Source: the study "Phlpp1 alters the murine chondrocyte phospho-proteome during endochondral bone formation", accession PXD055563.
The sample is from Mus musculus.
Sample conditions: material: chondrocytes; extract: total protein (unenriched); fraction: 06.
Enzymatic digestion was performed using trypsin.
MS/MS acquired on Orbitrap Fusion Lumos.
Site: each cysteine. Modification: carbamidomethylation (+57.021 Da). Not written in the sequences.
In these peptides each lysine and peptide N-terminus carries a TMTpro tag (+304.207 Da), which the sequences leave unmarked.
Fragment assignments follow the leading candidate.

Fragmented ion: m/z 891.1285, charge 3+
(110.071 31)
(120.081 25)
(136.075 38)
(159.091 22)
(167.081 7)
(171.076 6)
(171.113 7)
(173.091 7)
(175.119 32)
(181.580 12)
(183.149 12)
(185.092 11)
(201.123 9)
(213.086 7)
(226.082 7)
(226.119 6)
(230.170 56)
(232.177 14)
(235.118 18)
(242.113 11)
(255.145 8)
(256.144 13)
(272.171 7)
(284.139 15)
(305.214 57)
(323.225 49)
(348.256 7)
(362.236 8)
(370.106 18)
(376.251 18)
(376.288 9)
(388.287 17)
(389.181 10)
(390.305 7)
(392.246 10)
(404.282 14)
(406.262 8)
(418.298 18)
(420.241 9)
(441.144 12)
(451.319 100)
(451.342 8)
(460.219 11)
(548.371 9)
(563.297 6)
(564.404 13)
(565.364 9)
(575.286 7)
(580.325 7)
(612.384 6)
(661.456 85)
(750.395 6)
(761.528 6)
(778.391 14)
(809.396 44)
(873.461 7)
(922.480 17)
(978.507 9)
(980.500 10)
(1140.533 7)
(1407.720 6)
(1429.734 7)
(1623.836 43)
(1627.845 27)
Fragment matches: y1 +K at 451.319 | y2 +I at 564.404 | y3 +P at 661.456 | b1 +S at 392.246 | b3 +TS at 580.325 | b5 +ND at 809.396 | b6 +L at 922.480 | y14-18^2 at 980.500 | Imm-W at 159.091 | intact tag at 305.214
Best match: STSNDLGCTCDPWIVPIK (confidence 90%)
PTMs: only the fixed ones; Calculated monoisotopic mass: 2670.3643 Da; Mass error: -0.2 ppm; Share of listed intensity explained: 33%; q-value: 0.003; Protein match: Ectonucleotide pyrophosphatase/phosphodiesterase family member 1 (Enpp1, P06802); Residues: 600-617; Protein's organism: Mus musculus